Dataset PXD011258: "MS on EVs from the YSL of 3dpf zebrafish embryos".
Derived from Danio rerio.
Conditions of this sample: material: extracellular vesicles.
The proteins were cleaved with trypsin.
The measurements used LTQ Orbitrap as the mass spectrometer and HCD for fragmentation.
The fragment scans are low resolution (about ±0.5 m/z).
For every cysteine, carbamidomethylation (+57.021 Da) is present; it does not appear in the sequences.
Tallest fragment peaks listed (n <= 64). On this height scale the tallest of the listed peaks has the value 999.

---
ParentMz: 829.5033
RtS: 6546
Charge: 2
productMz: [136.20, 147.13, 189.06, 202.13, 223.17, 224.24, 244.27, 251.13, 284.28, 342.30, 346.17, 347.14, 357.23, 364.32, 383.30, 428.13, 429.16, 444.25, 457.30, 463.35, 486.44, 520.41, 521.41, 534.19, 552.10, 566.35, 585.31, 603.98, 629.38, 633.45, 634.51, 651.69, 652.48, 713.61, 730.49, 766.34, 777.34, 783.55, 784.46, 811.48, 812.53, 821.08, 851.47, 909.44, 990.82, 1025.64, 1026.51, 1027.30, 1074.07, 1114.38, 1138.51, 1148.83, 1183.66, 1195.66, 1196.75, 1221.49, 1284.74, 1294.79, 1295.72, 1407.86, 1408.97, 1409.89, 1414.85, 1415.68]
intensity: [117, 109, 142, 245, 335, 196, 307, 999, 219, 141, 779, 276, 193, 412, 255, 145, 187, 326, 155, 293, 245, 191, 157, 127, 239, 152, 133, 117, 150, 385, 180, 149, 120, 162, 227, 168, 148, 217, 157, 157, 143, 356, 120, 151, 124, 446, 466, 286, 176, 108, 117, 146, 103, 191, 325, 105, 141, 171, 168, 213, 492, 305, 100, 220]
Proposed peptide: HLLVGLPSGNILSLPK - very strong, 99%
Calculated mass: 1656.9927 Da
Precursor mass error: -0.4 ppm
Share of listed intensity explained: 45%
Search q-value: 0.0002
Protein: ER membrane protein complex subunit 1 (emc1, A0A8M9PDY1)
Position in protein: 831-846
Taxon: Danio rerio
Neutral mass: 1656.992 Da
Residues whose order the peaks leave open: H1-L2, S8-L12
Ion assignments:
147.13 → y1
244.27 → y2
357.23 → y3
444.25 → y4
1025.64 → y10
1195.66 → y12
1294.79 → y13
1407.86 → y14
251.13 → b2
364.32 → b3
463.35 → b4
520.41 → b5
633.45 → b6
730.49 → b7
1414.85 → b14
346.17 → b3-H2O
1196.75 → b12-H2O
1284.74 → b13-NH3
223.17 → a2
634.51 → b6 iso1
1295.72 → y13 iso1